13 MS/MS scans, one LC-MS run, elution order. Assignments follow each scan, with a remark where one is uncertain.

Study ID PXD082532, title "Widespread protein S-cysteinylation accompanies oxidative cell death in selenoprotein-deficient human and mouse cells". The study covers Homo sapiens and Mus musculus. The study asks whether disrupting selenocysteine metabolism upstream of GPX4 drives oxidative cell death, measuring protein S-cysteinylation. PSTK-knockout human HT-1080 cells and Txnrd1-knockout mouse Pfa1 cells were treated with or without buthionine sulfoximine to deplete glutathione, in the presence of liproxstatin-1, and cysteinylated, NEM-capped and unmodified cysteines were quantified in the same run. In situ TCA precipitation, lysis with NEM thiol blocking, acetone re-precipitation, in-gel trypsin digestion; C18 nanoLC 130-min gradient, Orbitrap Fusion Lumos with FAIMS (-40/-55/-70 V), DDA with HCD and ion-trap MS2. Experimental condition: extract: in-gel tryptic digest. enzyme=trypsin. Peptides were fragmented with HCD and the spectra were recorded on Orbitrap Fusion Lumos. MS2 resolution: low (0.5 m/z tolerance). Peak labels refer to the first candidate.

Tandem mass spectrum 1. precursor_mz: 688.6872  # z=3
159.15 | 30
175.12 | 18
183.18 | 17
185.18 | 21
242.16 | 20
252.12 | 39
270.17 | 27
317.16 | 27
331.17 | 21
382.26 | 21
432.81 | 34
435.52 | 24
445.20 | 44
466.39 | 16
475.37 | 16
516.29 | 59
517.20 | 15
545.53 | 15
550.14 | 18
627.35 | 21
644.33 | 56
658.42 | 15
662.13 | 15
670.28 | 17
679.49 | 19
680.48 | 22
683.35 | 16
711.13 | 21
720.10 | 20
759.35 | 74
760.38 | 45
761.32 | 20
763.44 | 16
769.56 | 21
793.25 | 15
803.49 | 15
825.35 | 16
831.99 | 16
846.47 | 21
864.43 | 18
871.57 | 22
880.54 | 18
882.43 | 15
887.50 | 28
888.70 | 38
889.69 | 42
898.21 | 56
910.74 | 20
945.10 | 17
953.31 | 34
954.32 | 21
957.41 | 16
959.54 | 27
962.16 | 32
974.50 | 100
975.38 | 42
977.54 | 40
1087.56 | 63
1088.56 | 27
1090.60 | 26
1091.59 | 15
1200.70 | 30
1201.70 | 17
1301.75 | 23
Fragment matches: 159.15 [y3++] | 175.12 [y1] | 242.16 [a2] | 252.12 [b2-H2O] | 270.17 [b2] | 317.16 [y3] | 382.26 [b6++ or b3-NH3] | 432.81 [b7++] | 445.20 [y4] | 516.29 [y5] | 517.20 [y5 isotope] | 627.35 [y6-NH3] | 644.33 [y6] | 711.13 [b12++ or y13-H2O++] | 720.10 [y13++] | 759.35 [y7] | 760.38 [y7 isotope] | 763.44 [b6] | 769.56 [y14++] | 846.47 [b7-H2O] | 864.43 [b7] | 887.50 [y8] | 898.21 [y16++] | 957.41 [y9-NH3] | 959.54 [b8-H2O] | 962.16 [y17++] | 974.50 [y9] | 975.38 [y9 isotope] | 977.54 [b8] | 1087.56 [y10] | 1088.56 [y10 isotope] | 1090.60 [b9] | 1091.59 [b9 isotope] | 1200.70 [y11] | 1201.70 [y11 isotope] | 1301.75 [y12]
Candidate peptides:
1) (+42.01)-VQEQVHTLLSQDQAQAAR (45%)

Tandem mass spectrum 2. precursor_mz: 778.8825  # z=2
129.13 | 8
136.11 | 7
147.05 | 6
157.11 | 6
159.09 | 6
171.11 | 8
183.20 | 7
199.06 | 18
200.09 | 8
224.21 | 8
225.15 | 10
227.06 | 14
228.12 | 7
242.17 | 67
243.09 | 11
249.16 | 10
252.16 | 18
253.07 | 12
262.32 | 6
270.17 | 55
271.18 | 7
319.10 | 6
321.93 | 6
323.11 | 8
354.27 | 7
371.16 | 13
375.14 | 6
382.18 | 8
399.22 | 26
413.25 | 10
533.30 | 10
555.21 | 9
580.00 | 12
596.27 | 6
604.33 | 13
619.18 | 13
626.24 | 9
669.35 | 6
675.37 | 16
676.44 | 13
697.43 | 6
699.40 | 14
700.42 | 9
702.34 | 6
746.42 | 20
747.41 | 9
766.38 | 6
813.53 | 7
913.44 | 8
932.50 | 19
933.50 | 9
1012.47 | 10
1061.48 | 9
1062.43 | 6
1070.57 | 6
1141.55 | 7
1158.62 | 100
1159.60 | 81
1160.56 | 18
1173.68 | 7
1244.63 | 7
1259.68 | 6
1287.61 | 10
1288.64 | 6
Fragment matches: 129.13 [a1 or y1-H2O] | 147.05 [y1] | 157.11 [b1] | 159.09 [W immonium] | 242.17 [a2] | 252.16 [b2-H2O] | 270.17 [b2] | 371.16 [a3] | 375.14 [y3] | 382.18 [b3-NH3] | 399.22 [b3] | 533.30 [y5] | 580.00 [y11++] | 604.33 [y6] | 675.37 [y7] | 746.42 [y8] | 747.41 [y8 isotope] | 932.50 [y9] | 933.50 [y9 isotope] | 1061.48 [y10] | 1062.43 [y10 isotope] | 1141.55 [y11-NH3] | 1158.62 [y11] | 1159.60 [y11 isotope] | 1287.61 [y12] | 1288.64 [y12 isotope]
Candidate peptides:
1) (+42.01)-NLEPEWAAAASEVK (70%)

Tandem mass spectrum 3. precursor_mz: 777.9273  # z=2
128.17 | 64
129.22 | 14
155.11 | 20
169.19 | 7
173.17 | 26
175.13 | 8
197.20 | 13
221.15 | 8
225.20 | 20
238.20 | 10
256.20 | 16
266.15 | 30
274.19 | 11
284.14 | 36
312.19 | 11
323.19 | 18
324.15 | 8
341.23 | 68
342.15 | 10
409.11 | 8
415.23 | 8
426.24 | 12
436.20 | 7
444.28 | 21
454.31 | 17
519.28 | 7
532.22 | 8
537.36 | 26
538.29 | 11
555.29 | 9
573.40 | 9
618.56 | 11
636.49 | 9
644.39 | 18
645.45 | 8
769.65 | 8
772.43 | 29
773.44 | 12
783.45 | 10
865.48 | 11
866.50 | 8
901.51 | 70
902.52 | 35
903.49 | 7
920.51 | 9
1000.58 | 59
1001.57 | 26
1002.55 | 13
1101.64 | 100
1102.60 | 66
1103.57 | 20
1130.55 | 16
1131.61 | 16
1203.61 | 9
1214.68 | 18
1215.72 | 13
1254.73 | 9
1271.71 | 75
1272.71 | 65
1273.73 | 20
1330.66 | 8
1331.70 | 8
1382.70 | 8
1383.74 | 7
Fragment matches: 128.17 [a1] | 175.13 [y1] | 256.20 [a2 or y2-H2O] | 266.15 [b2-H2O] | 274.19 [y2] | 284.14 [b2] | 323.19 [b3-H2O] | 341.23 [b3] | 426.24 [a4 or y4-H2O] | 436.20 [b4-H2O] | 444.28 [y4] | 454.31 [b4] | 537.36 [b5-H2O] | 555.29 [b5] | 573.40 [y5] | 636.49 [y12++ or b6-H2O] | 644.39 [y6] | 645.45 [y6 isotope] | 772.43 [y7] | 773.44 [y7 isotope] | 783.45 [b7] | 901.51 [y8] | 902.52 [y8 isotope] | 1000.58 [y9] | 1001.57 [y9 isotope] | 1101.64 [y10] | 1102.60 [y10 isotope] | 1214.68 [y11] | 1215.72 [y11 isotope] | 1254.73 [y12-NH3] | 1271.71 [y12] | 1272.71 [y12 isotope] | 1382.70 [y13-NH3] | 1383.74 [y13-NH3 isotope]
Candidate peptides:
1) (+42.01)-IQGLTVEQAEAVVR (75%)

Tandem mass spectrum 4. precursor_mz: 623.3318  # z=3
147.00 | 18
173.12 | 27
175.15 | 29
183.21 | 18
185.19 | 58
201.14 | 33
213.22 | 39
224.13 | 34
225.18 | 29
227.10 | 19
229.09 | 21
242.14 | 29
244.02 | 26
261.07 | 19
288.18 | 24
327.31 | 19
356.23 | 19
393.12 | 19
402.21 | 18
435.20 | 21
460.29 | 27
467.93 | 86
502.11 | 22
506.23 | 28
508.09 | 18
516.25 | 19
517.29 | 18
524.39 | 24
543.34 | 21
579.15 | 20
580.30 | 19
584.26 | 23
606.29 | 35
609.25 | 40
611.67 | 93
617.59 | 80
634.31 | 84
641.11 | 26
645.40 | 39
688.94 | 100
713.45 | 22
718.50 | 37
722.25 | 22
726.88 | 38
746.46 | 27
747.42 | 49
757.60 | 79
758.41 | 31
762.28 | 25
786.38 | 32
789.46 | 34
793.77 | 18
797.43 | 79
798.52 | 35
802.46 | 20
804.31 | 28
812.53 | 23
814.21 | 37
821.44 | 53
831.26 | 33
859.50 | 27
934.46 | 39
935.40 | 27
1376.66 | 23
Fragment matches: 175.15 [y1] | 224.13 [b2-H2O] | 242.14 [b2] | 288.18 [y2] | 393.12 [y9+++] | 402.21 [b7-H2O++] | 435.20 [y3] | 467.93 [b8++ or y7++] | 506.23 [y4] | 524.39 [y8++] | 579.15 [b5] | 634.31 [y5] | 645.40 [y10++] | 688.94 [y11++] | 757.60 [y12++] | 797.43 [y6] | 798.52 [y6 isotope] | 814.21 [y13++] | 821.44 [b7] | 934.46 [y7 or b8] | 1376.66 [y11]
Candidate peptides:
1) (+42.01)-QALHSLELHYQAFLR (55%)

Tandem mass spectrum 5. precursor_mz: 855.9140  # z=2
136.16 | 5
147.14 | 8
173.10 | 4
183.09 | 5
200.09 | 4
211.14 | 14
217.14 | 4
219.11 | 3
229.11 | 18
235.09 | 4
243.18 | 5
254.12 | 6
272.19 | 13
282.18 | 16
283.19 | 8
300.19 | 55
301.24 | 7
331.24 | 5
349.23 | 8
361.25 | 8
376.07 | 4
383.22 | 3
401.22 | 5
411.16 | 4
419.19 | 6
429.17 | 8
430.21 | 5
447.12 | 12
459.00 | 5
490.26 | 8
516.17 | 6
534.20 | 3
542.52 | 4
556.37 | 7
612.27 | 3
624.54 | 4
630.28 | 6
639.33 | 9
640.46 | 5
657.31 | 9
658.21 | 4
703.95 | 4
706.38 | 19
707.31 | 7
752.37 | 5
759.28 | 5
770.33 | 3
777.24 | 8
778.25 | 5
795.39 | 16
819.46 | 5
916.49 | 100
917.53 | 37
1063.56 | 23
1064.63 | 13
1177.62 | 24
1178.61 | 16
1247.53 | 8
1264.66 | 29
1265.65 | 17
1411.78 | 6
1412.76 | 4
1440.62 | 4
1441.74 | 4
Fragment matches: 147.14 [y1] | 211.14 [b2-H2O] | 229.11 [b2] | 243.18 [y2-NH3] | 272.19 [a3] | 282.18 [b3-H2O] | 300.19 [b3] | 361.25 [y3] | 419.19 [a4] | 429.17 [b4-H2O] | 447.12 [b4] | 459.00 [y8++] | 490.26 [y4] | 516.17 [b5-H2O] | 534.20 [b5] | 630.28 [b6-H2O] | 706.38 [y6] | 707.31 [y6 isotope] | 770.33 [y14++] | 777.24 [b7-H2O] | 795.39 [b7] | 819.46 [y7] | 916.49 [y8] | 917.53 [y8 isotope] | 1063.56 [y9] | 1064.63 [y9 isotope] | 1177.62 [y10] | 1178.61 [y10 isotope] | 1247.53 [y11-NH3] | 1264.66 [y11] | 1265.65 [y11 isotope] | 1411.78 [y12] | 1412.76 [y12 isotope]
Candidate peptides:
1) (+42.01)-EGAFSNFPISEETIK (45%)

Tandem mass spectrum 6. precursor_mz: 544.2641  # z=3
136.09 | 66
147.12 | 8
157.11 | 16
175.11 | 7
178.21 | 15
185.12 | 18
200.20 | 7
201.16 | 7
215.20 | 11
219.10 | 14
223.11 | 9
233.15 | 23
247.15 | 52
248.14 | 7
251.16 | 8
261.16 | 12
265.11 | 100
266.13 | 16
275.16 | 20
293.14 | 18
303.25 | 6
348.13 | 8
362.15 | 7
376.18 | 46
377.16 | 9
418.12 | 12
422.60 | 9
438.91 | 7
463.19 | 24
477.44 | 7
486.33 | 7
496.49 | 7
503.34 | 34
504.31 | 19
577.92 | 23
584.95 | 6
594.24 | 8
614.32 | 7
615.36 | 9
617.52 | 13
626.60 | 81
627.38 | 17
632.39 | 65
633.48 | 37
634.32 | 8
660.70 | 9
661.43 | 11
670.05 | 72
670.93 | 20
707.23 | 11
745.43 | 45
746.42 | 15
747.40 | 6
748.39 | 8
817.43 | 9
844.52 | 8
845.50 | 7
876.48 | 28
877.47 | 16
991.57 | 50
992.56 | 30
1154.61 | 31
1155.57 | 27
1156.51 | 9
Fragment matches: 136.09 [Y immonium] | 147.12 [y1] | 265.11 [a2] | 275.16 [b2-H2O] | 293.14 [b2] | 303.25 [y2] | 362.15 [b3-H2O] | 418.12 [y10+++] | 438.91 [y7++] | 486.33 [y4-NH3] | 496.49 [y8++] | 503.34 [y4] | 577.92 [y9++] | 614.32 [y5-H2O] | 615.36 [y5-NH3] | 617.52 [y10-H2O++] | 626.60 [y10++] | 632.39 [y5] | 670.05 [y11++] | 745.43 [y6] | 746.42 [y6 isotope] | 876.48 [y7] | 877.47 [y7 isotope] | 991.57 [y8] | 992.56 [y8 isotope] | 1154.61 [y9] | 1155.57 [y9 isotope]
Candidate peptides:
1) (+42.01)-SYSPYDMLESIRK (80%)

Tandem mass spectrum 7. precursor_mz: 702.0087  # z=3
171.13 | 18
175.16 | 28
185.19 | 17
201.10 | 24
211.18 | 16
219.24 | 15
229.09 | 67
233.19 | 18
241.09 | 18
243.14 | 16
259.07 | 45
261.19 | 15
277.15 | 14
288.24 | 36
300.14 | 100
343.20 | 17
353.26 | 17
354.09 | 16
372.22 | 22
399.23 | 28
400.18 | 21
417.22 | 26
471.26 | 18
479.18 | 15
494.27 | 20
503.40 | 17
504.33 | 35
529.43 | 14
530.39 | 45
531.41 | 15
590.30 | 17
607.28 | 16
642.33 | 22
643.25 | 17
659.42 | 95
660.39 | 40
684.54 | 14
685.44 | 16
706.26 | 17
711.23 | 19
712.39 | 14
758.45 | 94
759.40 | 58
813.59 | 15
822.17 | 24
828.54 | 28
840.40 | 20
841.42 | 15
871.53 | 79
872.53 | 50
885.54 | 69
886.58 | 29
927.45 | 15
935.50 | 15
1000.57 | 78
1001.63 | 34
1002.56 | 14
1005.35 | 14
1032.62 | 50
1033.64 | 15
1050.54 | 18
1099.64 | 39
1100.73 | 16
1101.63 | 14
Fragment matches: 175.16 [y1] | 201.10 [a2] | 211.18 [b2-H2O] | 229.09 [b2] | 288.24 [y2] | 300.14 [b3] | 399.23 [b4] | 417.22 [y3] | 494.27 [b9-H2O++] | 503.40 [b9++] | 530.39 [y4] | 531.41 [y4 isotope] | 642.33 [b6] | 659.42 [y5] | 660.39 [y5 isotope] | 758.45 [y6] | 759.40 [y6 isotope] | 840.40 [b8-H2O] | 871.53 [y7] | 872.53 [y7 isotope] | 1000.57 [y8] | 1001.63 [y8 isotope] | 1005.35 [b9] | 1099.64 [y9] | 1100.73 [y9 isotope]
Candidate peptides:
1) (+42.01)-ADAVQDSEM(+15.99)VELVELEIR (70%)

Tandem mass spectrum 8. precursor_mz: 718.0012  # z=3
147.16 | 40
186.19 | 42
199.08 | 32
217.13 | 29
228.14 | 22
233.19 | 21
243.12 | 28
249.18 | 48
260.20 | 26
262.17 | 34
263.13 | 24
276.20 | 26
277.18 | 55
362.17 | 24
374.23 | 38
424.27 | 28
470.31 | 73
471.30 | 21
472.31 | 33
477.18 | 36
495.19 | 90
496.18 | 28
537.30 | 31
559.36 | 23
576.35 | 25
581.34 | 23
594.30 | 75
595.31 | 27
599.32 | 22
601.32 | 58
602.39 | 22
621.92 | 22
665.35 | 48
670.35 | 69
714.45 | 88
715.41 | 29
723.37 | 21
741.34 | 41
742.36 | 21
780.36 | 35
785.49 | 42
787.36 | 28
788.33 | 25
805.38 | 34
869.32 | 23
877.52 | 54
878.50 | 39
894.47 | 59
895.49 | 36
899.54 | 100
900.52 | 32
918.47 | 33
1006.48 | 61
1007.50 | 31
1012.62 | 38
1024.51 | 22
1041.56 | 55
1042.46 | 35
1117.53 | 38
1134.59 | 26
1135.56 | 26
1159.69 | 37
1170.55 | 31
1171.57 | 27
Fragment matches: 147.16 [y1] | 199.08 [b2-H2O] | 217.13 [b2] | 243.12 [y2-NH3] | 260.20 [y2] | 362.17 [b3-H2O] | 374.23 [y3] | 477.18 [b4-H2O] | 495.19 [b4] | 496.18 [b4 isotope] | 537.30 [y4] | 576.35 [b5-H2O] | 594.30 [b5] | 595.31 [b5 isotope] | 665.35 [y6] | 723.37 [b6-H2O] | 741.34 [b6] | 742.36 [b6 isotope] | 780.36 [y7] | 869.32 [b7] | 894.47 [y8] | 895.49 [y8 isotope] | 1024.51 [y9-NH3] | 1041.56 [y9] | 1042.46 [y9 isotope] | 1170.55 [y10] | 1171.57 [y10 isotope]
Candidate peptides:
1) (+42.01)-SSYDVFQLEFNDGAYNIK (85%)
Mods: acetylation on the N-terminus
Elemental formula: C98H138N22O33
Precursor mass error: +1.0 ppm
Order not fixed by the main ion series: S1-S2, Y3-D4, G13-A14

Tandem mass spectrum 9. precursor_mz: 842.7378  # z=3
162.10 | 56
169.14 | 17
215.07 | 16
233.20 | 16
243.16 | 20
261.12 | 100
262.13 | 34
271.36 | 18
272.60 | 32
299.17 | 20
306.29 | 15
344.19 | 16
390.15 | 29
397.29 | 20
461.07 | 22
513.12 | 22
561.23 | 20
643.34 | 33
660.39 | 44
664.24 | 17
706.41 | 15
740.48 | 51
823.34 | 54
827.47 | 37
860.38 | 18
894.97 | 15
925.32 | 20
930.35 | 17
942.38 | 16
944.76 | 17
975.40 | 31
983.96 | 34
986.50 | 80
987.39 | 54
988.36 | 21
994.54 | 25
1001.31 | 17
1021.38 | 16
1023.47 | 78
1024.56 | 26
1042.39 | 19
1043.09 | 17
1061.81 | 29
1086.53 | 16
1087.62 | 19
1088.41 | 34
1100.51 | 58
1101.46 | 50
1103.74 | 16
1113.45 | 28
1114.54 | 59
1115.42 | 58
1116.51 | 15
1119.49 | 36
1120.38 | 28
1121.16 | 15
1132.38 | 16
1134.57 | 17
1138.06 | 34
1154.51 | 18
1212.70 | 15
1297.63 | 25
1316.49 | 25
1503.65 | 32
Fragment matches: 162.10 [a1] | 261.12 [a2] | 461.07 [b4] | 561.23 [y5] | 643.34 [y6-NH3] | 660.39 [y6] | 664.24 [b12++] | 706.41 [y12++] | 823.34 [y7] | 986.50 [y8] | 987.39 [y8 isotope] | 1061.81 [y19++] | 1100.51 [y9] | 1101.46 [y9 isotope] | 1119.49 [y20++]
Candidate peptides:
1) (+42.01)-FVDGLM(+15.99)IHSGDPVNYYVDTAVR (35%)

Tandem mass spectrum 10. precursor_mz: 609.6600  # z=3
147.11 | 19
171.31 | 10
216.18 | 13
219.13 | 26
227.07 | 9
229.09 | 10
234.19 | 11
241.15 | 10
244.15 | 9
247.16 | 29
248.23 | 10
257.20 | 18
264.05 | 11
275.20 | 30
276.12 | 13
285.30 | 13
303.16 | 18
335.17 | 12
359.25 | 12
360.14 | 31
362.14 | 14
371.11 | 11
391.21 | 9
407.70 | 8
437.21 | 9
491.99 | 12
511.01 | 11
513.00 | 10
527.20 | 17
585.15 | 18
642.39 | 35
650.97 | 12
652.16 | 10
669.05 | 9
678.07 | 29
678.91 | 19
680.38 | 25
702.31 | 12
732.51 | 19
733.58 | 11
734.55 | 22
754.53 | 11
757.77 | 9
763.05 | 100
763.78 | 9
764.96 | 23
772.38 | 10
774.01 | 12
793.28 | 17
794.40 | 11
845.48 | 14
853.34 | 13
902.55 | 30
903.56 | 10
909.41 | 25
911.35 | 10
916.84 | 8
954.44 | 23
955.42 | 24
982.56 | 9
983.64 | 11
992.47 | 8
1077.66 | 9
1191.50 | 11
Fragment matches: 147.11 [y1] | 234.19 [y2] | 275.20 [a2] | 303.16 [b2] | 335.17 [y3] | 360.14 [b3] | 491.99 [y9++ or b9++] | 527.20 [y10++] | 585.15 [y11++] | 642.39 [y12++] | 678.07 [y13++] | 732.51 [y7] | 733.58 [y7 isotope] | 734.55 [y14++] | 763.05 [y15++] | 845.48 [y8 or b8] | 982.56 [y9]
Candidate peptides:
1) (+42.01)-IFGIADDAHIGNLLTSK (85%)
Mods: acetylation on the N-terminus
Elemental formula: C82H131N21O26
Precursor mass error: +0.4 ppm
Order not fixed by the main ion series: I1-F2, H9-I10, G11-L14

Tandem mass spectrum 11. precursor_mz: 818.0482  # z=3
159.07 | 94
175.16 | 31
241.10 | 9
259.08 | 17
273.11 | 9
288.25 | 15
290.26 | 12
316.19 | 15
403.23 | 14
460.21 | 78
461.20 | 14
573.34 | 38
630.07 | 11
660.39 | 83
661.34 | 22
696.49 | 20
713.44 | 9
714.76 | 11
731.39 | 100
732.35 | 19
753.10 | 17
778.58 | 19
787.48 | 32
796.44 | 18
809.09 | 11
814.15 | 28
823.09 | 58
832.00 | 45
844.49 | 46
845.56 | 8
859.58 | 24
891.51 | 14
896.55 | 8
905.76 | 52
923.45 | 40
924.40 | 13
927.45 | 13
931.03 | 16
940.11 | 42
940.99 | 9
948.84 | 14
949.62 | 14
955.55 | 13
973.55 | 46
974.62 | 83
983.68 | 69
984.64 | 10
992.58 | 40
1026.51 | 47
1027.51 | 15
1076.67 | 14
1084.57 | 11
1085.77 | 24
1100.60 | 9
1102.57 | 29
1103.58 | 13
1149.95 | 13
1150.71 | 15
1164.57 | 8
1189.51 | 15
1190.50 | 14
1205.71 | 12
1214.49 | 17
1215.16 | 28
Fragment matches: nothing assigned
Candidate peptides: none found

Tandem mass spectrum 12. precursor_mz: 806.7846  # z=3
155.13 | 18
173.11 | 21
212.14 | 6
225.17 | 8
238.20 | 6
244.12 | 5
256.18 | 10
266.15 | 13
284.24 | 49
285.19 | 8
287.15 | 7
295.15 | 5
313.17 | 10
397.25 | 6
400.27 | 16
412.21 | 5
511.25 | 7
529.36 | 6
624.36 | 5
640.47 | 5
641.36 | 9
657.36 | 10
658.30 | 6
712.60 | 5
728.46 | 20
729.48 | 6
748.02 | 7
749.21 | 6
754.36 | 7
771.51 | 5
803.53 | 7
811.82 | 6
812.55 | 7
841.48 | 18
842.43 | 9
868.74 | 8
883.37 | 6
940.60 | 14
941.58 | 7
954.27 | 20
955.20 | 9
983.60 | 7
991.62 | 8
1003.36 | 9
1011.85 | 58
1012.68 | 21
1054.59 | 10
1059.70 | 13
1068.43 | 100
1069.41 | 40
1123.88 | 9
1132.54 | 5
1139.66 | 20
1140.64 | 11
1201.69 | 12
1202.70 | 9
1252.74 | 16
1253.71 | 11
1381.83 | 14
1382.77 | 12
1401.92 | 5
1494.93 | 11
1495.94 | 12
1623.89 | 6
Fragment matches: 244.12 [y2] | 400.27 [y3] | 511.25 [y4-H2O] | 529.36 [y4] | 657.36 [y5] | 728.46 [y6] | 729.48 [y6 isotope] | 748.02 [y13++] | 841.48 [y7] | 842.43 [y7 isotope] | 868.74 [y15++] | 940.60 [y8] | 941.58 [y8 isotope] | 954.27 [y17++] | 1068.43 [y9] | 1069.41 [y9 isotope] | 1139.66 [y10] | 1140.64 [y10 isotope] | 1252.74 [y11] | 1253.71 [y11 isotope] | 1381.83 [y12] | 1382.77 [y12 isotope] | 1494.93 [y13] | 1495.94 [y13 isotope]
Candidate peptides:
1) (+43.01)-LQLNGNLQLELAQVLAQERPK (85%)
Mods: carbamylation on the N-terminus
Elemental formula: C105H180N32O33
Precursor mass error: -2.9 ppm
From protein: Fatty acid synthase (FASN, P49327)
Location: 1188-1208
Order not fixed by the main ion series: L1-N4, G5-N6, L7-Q8, P20-K21

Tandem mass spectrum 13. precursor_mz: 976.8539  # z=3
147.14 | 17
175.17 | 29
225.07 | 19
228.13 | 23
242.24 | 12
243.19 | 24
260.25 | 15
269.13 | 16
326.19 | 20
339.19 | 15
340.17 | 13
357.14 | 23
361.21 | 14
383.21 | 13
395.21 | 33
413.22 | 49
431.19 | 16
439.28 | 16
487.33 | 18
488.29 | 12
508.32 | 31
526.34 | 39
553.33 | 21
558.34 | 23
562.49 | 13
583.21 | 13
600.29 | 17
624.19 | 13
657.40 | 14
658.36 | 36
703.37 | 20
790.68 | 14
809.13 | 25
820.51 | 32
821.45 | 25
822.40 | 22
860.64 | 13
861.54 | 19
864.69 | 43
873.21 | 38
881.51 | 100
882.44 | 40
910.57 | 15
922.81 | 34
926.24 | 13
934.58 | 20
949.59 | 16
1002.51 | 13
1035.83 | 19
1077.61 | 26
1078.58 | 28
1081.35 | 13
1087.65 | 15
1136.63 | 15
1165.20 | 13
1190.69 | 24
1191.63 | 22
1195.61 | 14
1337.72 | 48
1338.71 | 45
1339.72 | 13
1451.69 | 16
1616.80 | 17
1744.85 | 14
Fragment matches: 147.14 [y1] | 225.07 [b2-H2O] | 242.24 [y2-H2O] | 243.19 [b2] | 260.25 [y2] | 326.19 [b3-H2O] | 413.22 [b4-H2O] | 431.19 [b4] | 487.33 [y4] | 526.34 [b5-H2O] | 558.34 [y5] | 657.40 [y6] | 658.36 [b6] | 820.51 [y7] | 949.59 [y8] | 1002.51 [y17++] | 1077.61 [y9] | 1078.58 [y19-H2O++] | 1087.65 [y19++] | 1190.69 [y10] | 1191.63 [y10 isotope] | 1337.72 [y11] | 1338.71 [y11 isotope]
Candidate peptides:
1) (+42.01)-ISTSLNPGNPVNNQIFLQEYVANLLK (90%)
Mods: acetylation on the N-terminus
Elemental formula: C132H210N34O41
Precursor mass error: +0.2 ppm
From protein: Exportin-1 (XPO1, O14980)
Location: 958-983
Order not fixed by the main ion series: I1-S2, T3-S4, L5-N6, G8-N9, P10-I15, N23-L24